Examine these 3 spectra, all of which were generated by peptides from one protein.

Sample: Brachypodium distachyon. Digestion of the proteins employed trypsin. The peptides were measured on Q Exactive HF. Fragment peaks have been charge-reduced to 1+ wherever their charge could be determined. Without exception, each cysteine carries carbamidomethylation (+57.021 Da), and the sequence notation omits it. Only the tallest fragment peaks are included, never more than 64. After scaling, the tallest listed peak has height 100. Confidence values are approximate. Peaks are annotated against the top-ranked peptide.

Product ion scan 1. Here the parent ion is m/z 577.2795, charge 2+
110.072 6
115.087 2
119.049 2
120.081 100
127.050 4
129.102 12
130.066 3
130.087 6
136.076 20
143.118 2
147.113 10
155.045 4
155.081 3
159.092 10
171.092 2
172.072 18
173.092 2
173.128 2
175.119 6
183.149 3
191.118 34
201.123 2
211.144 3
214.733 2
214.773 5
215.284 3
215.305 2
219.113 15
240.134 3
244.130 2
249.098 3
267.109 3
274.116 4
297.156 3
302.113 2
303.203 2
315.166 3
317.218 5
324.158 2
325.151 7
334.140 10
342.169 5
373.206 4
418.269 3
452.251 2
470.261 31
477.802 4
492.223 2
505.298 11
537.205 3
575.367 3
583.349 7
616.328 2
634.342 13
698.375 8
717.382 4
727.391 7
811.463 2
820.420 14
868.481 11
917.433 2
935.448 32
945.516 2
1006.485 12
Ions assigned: 147.113 (y(1) +K); 317.218 (y(3) +GL); 418.269 (y(4) +T); 505.298 (y(5) +S); 634.342 (y(6) +E); 820.420 (y(7) +W); 935.448 (y(8) +D); 1006.485 (y(9) +A); 219.113 (b(2) +FA); 334.140 (b(3) +D); 129.102 (y(1)-H2O); 130.087 (y(1)-NH3); 616.328 (y(6)-H2O); 917.433 (y(8)-H2O); 191.118 (a(2)); 302.113 (internal DW); 120.081 (imm(F)); 159.092 (imm(W))
Best match: FADWESTGLK
ID confidence: very high, 99%

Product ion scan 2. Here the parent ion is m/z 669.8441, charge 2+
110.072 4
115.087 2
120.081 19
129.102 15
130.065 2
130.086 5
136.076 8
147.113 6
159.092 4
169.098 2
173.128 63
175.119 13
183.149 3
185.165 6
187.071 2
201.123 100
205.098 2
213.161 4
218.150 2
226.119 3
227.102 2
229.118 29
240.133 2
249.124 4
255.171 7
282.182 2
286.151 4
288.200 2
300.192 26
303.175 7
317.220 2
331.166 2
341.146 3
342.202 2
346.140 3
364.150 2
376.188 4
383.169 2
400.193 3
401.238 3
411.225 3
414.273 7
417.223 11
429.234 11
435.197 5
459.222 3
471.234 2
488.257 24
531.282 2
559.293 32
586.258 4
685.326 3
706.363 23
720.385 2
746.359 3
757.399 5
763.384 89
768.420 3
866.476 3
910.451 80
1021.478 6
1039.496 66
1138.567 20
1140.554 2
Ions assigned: 175.119 (y(1) +R); 303.175 (y(2) +Q); 417.223 (y(3) +N); 488.257 (y(4) +A); 559.293 (y(5) +A); 706.363 (y(6) +F); 763.384 (y(7) +G); 910.451 (y(8) +F); 1039.496 (y(9) +E); 1138.567 (y(10) +V); 201.123 (b(2) +SL); 300.192 (b(3) +V); 429.234 (b(4) +E); 286.151 (y(2)-NH3); 400.193 (y(3)-NH3); 471.234 (y(4)-NH3); 746.359 (y(7)-NH3); 1021.478 (y(9)-H2O); 282.182 (b(3)-H2O); 411.225 (b(4)-H2O); 173.128 (a(2)); 401.238 (a(4)); 185.165 (internal LV-CO); 205.098 (internal FG); 213.161 (internal LV); 229.118 (internal VE); 342.202 (internal LVE); 376.188 (internal VEF); 120.081 (imm(F))
Best match: SLVEFGFAANQR
ID confidence: very high, 99%

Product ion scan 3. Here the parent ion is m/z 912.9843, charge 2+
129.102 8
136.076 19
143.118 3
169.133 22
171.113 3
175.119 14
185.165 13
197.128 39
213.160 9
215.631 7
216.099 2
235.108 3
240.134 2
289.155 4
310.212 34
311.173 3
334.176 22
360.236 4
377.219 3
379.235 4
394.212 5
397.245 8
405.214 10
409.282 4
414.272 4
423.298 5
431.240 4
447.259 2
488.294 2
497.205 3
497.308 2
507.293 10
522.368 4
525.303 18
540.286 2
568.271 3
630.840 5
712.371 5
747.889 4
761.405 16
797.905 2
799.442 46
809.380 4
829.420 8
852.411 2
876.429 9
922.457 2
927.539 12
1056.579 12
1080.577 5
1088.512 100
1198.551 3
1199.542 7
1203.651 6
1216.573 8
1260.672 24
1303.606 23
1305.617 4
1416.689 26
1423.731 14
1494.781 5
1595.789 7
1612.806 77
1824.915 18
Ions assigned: 175.119 (y(1) +R); 360.236 (y(3) +GK); 488.294 (y(4) +Q); 761.405 (y(6) +SW); 876.429 (y(7) +D); 1088.512 (y(9) +PD); 1216.573 (y(10) +Q); 1303.606 (y(11) +S); 1416.689 (y(12) +L); 1612.806 (y(14) +PV); 213.160 (b(2) +IV); 310.212 (b(3) +P); 409.282 (b(4) +V); 522.368 (b(5) +L); 1198.551 (y(10)-H2O); 1199.542 (y(10)-NH3); 1595.789 (y(14)-NH3); 797.905 (y(14)-H2O²⁺); 185.165 (a(2)); 169.133 (internal VP-CO); 197.128 (internal VP); 216.099 (internal SQ); 397.245 (internal PVLS); 525.303 (internal PVLSQ)
Best match: IVPVLSQPDDSWQGKR
ID confidence: very high, 99%

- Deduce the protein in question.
  FAD-binding FR-type domain-containing protein (LOC100838388, I1HJ25).

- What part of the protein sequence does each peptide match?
  SLVEFGFAANQR (181-192), FADWESTGLK (213-222), IVPVLSQPDDSWQGKR (223-238).

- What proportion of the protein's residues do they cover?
  The covered part amounts to 38 of 289 residues (13%).